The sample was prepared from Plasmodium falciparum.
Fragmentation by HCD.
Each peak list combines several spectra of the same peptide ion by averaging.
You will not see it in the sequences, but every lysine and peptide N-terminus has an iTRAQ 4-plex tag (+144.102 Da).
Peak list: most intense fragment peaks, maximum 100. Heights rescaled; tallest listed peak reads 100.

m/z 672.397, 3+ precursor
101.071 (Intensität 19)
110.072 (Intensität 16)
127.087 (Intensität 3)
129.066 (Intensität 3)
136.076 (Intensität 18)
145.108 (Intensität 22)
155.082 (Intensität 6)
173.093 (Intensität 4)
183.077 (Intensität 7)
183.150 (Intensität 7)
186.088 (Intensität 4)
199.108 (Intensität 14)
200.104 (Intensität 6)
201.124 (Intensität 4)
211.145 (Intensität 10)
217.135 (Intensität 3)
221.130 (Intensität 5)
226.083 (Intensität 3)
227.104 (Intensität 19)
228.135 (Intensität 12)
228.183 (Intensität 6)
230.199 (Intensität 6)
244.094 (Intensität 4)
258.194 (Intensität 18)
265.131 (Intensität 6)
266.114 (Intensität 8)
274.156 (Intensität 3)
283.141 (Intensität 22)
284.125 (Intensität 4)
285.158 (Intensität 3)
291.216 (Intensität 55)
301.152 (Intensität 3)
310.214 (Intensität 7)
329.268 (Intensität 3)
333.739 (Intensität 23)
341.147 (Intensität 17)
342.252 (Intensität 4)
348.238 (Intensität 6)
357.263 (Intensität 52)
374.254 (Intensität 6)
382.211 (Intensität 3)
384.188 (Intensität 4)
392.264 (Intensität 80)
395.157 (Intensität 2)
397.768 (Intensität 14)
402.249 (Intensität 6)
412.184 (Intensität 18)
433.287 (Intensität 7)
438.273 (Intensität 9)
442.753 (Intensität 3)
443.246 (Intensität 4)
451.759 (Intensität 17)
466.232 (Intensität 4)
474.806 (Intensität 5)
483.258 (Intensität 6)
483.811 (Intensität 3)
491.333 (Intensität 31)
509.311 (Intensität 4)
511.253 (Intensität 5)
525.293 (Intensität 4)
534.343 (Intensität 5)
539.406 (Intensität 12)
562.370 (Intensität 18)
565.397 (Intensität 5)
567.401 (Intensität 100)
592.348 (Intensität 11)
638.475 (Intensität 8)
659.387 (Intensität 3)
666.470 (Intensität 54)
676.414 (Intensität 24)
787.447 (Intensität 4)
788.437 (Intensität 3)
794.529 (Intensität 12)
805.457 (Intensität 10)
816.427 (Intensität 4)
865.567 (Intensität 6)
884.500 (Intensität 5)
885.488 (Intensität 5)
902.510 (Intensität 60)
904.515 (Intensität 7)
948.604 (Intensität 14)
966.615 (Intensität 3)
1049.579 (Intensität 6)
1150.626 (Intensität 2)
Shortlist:
#1 LVPLVQATFPENAVTK [0.99]
Share of listed intensity explained: 81%
Ions assigned:
- immonium Q, 101.071
- intact tag, 145.108
- internal-AT-H2O, 155.082
- internal-AT, 173.093
- internal-PL-CO, 183.150
- internal-NA, 186.088
- internal-PE-CO, 199.108
- internal-QA, 200.104
- internal-VT, 201.124
- internal-PL, 211.145
- internal-EN-H2O, 226.083
- internal-PE, 227.104
- internal-VQ, 228.135
- a(1), 230.199
- internal-EN, 244.094
- b(1), 258.194
- internal-QAT-H2O, 283.141
- internal-NAV, 285.158
- y(1), 291.216
- internal-QAT, 301.152
- internal-VPL, 310.214
- a(2), 329.268
- internal-PEN, 341.147
- b(2), 357.263
- y(2)-H2O, 374.254
- y(2), 392.264
- internal-PENA, 412.184
- internal-PLVQ, 438.273
- y(7)-H2O²⁺, 442.753
- y(7)-NH3²⁺, 443.246
- y(7)²⁺, 451.759
- y(3), 491.333
- internal-PLVQA, 509.311
- internal-PENAV, 511.253
- y(8)²⁺, 525.293
- a(4), 539.406
- y(4), 562.370
- b(4), 567.401
- a(5), 638.475
- y(5)-NH3, 659.387
- b(5), 666.470
- y(5), 676.414
- y(6)-H2O, 787.447
- y(6)-NH3, 788.437
- b(6), 794.529
- y(6), 805.457
- b(7), 865.567
- y(7)-H2O, 884.500
- y(7)-NH3, 885.488
- y(7), 902.510
- b(8)-H2O, 948.604
- b(8), 966.615
- y(8), 1049.579
- y(9), 1150.626